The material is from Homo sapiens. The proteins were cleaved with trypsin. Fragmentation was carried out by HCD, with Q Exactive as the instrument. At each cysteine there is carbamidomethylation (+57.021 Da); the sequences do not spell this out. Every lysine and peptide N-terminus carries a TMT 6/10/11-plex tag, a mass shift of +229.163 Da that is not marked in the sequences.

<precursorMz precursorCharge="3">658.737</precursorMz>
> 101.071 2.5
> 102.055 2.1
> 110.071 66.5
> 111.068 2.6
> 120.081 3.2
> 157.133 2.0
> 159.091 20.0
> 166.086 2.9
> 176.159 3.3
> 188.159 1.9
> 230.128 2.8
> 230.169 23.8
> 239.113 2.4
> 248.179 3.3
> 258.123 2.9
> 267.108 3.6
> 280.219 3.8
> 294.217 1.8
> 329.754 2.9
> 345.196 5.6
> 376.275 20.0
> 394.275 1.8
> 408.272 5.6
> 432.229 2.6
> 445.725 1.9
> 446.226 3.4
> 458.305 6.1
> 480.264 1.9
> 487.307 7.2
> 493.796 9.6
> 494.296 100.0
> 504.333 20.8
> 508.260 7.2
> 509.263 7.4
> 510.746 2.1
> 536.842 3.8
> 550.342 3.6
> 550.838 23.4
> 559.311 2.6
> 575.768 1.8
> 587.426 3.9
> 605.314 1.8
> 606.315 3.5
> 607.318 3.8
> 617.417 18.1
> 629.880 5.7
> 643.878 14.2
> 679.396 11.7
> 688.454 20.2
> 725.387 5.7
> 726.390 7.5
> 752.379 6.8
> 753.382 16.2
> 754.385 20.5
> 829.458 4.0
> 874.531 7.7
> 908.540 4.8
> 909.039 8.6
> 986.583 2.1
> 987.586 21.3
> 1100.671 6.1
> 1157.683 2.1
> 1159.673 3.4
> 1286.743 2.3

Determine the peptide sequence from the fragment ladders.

For the precursor at m/z 658.737 in charge state 3+, the neutral mass is 1973.189 Da.

Reading the y ions from the C-terminus, with water plus a proton (19.018) as the start:
y1 376.275: +357.257 = K(+229.16)
y2 504.333: +128.058 = Q
y3 617.417: +113.084 = L/I
y4 688.454: +71.037 = A
y5 874.531: +186.077 = W
y? 1159.673: +285.142 = possibly E + R, or V + W (order not shown)
From the last y ion to the intact peptide (MH+): 814.52 = a stretch that the mass alone does not identify

b ions: N-terminus first, starting mass one proton (1.007):
b1 587.426: +586.419 = K(+229.16) with the terminal +229.16
b? 987.586: +400.160 = a stretch that the mass alone does not identify
b? 1100.671: +113.085 = L/I
b? 1286.743: +186.072 = W

Given the precursor mass, the b ion at 587.426 and the y ion at 1159.673 break bonds that are 228.10 apart: possibly D + L/I, or E + V, or M + P, or N + N (order not shown)
Given the precursor mass, the b ion at 987.586 and the y ion at 1159.673 break bonds that are 172.06 apart: possibly D + G (order not shown)

Putting the steps together: K{228.10}{172.06}LWALQK. This is not a full sequence. L stands for leucine or isoleucine, which have the same mass.

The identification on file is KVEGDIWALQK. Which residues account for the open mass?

VE accounts for the 228.10 gap (calc. 228.111).
GD accounts for the 172.06 gap (calc. 172.048).
Its calculated mass is 1973.192 Da, and the precursor gives 1973.189.

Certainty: firm
What each peak is: 101.071 -> imm(Q) | 102.055 -> imm(E) | 159.091 -> imm(W) | 230.128 -> internal-WA-CO | 230.169 -> intact tag | 258.123 -> internal-WA | 294.217 -> b1 2+ | 376.275 -> y1 | 408.272 -> b3 2+ | 487.307 -> y2-NH3 | 494.296 -> b5 2+ | 504.333 -> y2 | 550.838 -> b6 2+ | 587.426 -> b1 | 617.417 -> y3 | 643.878 -> b7 2+ | 679.396 -> b8 2+ | 688.454 -> y4 | 874.531 -> y5 | 987.586 -> b5 | 1100.671 -> b6 | 1159.673 -> y8 | 1286.743 -> b7